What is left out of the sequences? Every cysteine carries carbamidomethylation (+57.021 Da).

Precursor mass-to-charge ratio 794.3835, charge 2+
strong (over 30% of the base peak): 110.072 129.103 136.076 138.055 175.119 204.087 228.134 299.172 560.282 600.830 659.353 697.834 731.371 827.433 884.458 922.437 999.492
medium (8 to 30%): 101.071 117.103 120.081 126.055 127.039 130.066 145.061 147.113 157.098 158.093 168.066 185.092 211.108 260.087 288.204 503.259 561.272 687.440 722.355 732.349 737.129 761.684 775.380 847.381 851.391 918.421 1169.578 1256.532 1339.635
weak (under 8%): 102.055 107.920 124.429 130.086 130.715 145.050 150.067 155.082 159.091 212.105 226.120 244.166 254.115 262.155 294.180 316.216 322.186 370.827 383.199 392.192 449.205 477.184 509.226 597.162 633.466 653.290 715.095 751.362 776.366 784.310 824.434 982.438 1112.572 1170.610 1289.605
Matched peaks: [(884.458, "y10"), (175.119, "y1"), (999.492, "y11"), (659.353, "y7"), (827.433, "y9"), (185.092, "b2"), (1169.578, "y13"), (157.098, "a2"), (288.204, "y2"), (158.093, "y1-NH3"), (102.055, "imm(E)"), (254.115, "b3-H2O"), (226.120, "int. GPA"), (1112.572, "y12")]
Proposed peptides:
1) SPSM[Oxidation]GIDGPAGGGAELR, probable, 90%
Modifications: oxidation on M4; Elemental formula: C64H106N20O25S; Monoisotopic mass: 1586.7359 Da; Matched intensity: 32%; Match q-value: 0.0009; Organism: Trypanosoma brucei; Neutral mass: 1586.752 Da; Order not fixed by the main ion series: S1-P2, S3-M4, P9-A10, G11-E15

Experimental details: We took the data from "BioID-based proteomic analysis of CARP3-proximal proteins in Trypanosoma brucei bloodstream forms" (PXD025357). Biological source: Trypanosoma brucei. Experimental condition: material: cells; time: bloodstream form. Proteolysis was carried out with trypsin. Acquisition instrument: Q Exactive. Fragments with a clear isotope pattern were recalculated as singly charged ions.